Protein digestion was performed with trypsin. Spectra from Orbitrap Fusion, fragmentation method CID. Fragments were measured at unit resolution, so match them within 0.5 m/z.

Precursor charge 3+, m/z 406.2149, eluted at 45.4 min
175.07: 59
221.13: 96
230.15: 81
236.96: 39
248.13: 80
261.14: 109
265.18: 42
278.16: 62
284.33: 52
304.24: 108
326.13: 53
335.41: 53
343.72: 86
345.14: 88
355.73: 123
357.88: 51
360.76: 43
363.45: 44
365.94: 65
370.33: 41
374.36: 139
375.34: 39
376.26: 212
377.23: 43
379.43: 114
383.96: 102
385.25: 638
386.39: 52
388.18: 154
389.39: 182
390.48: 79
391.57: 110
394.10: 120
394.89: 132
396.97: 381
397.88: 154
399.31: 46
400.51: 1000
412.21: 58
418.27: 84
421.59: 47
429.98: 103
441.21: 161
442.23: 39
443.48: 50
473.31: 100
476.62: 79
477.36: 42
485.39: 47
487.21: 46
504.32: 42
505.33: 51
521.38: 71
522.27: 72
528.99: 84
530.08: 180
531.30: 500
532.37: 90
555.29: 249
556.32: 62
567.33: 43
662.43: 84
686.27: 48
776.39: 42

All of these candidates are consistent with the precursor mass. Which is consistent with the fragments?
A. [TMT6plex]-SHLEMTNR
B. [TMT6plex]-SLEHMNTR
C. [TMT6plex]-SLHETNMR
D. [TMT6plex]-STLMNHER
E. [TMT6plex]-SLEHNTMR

D: [TMT6plex]-STLMNHER. Matches (b and y ions) = 7 for A, 6 for B, 9 for C, 14 for D and 5 for E.

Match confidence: 99%
Fragment ions: 175.07 y1, 221.13 y3++, 278.16 y4++, 304.24 y2, 343.72 y5++, 418.27 b2, 441.21 y3, 442.23 y3 iso1, 531.30 b3, 532.37 b3 iso1, 555.29 y4, 556.32 y4 iso1, 662.43 b4, 686.27 y5, 776.39 b5